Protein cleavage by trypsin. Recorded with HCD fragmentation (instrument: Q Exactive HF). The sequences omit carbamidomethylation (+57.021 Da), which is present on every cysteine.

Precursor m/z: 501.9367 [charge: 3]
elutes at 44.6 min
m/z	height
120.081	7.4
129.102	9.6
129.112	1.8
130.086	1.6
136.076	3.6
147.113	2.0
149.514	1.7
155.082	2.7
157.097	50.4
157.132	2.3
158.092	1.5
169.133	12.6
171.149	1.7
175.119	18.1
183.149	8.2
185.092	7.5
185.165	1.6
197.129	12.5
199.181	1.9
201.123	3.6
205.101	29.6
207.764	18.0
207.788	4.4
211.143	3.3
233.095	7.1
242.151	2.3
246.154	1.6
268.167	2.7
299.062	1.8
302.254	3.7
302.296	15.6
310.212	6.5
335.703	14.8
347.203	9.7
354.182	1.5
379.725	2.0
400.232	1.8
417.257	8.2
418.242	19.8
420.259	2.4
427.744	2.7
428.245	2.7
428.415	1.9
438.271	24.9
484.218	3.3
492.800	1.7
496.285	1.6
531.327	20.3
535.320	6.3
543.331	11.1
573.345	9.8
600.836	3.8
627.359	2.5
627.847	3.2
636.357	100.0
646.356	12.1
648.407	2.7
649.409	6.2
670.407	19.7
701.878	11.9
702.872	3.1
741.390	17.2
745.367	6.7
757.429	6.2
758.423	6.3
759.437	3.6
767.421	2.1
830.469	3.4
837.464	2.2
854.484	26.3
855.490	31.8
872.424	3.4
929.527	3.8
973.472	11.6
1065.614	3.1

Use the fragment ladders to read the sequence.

Charge 3+ and m/z 501.9367 put the neutral mass of the precursor at 1502.788 Da.

For the y series, read from the C-terminus and start from water plus a proton (19.018):
y1 175.119: +156.101 = R
y2 246.154: +71.035 = A
y3 347.203: +101.049 = T
y4 418.242: +71.039 = A
y5 531.327: +113.085 = L/I
y6 646.356: +115.029 = D
y7 759.437: +113.081 = L/I
y8 830.469: +71.032 = A
y9 929.527: +99.058 = V
The last y ion falls 574.27 short of MH+, which corresponds to an unread stretch

b ladder as read from the N-terminus, with a proton (1.007) as the base:
b2 233.095: +232.088 = a gap consistent with M + T
b ion 745.367: +512.272 = an unread stretch
b ion 973.472: +228.105 = a gap consistent with D + L/I, or E + V, or M + P, or N + N

From b 233.095, y 929.527 and the neutral mass: 342.18 = a gap consistent with R + W

Combined: (232.088 Da)(342.18 Da)VALDLATAR. These steps give only the mass of each gap. L = Leu or Ile.

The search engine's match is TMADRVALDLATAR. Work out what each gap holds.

- TM: calculated 232.088, observed 232.088
- ADR: calculated 342.165, observed 342.18
Peptide mass: 1502.788 Da (calculated).

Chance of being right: 0.99
Interpreted peaks: {"129.11": "imm. R", "158.09": "y1-NH3", "175.12": "y1", "205.10": "a2", "233.10": "b2", "246.15": "y2", "347.20": "y3", "400.23": "y4-H2O", "418.24": "y4", "531.33": "y5", "543.33": "y10++", "600.84": "y11++", "627.36": "y12-H2O++", "627.85": "y12-NH3++", "636.36": "y12++", "646.36": "y6", "701.88": "y13++", "745.37": "b7", "759.44": "y7", "830.47": "y8", "929.53": "y9", "973.47": "b9"}